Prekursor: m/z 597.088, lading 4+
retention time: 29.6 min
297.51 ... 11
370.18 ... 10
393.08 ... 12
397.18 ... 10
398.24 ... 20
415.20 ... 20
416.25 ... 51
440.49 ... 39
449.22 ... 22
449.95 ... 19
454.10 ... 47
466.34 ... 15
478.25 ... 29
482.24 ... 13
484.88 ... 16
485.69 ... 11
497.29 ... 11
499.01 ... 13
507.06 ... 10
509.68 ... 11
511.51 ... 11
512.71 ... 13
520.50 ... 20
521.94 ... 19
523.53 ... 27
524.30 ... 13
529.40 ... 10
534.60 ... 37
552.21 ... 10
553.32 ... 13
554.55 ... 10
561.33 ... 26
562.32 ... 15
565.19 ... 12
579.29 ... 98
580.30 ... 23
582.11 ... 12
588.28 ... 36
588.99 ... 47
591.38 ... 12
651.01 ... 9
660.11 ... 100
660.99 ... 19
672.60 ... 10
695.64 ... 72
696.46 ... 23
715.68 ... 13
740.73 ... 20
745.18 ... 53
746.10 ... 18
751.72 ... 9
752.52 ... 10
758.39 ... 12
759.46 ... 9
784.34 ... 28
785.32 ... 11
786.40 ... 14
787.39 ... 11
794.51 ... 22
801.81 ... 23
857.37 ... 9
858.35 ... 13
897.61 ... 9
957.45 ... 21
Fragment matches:
497.29,y4
454.10,y8²⁺
660.11,y12²⁺
440.49,y12³⁺
695.64,y13²⁺ +A
745.18,y14²⁺ +V
897.61,b7
499.01,b8²⁺ +V
740.73,b13²⁺
534.60,b9²⁺ or y15³⁺
Possible identities:
- LQEREKIVAPISDSPKPPPQR (firm)
Modified residues: none
Theoretical neutral mass: 2384.3176 Da
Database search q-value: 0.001
From protein: 6-phosphogluconolactonase (PGLS, O95336)
Location: 165-185
Organism: Homo sapiens
Measured neutral mass: 2384.323 Da
Termini: one end was not made by the enzyme
Stretches of unproven order: L1-I7, P10-D13, S14-P17, P18-R21

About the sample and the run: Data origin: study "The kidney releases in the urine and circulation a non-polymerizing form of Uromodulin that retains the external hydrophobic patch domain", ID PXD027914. The sample was taken from Homo sapiens. Sample details: method: Orbitrap Fusion Lumos, chymotrypsin digest, CID. The proteins were cleaved with chymotrypsin. Fragmentation method: CID. Low-resolution MS/MS; allow 0.5 m/z on fragment masses.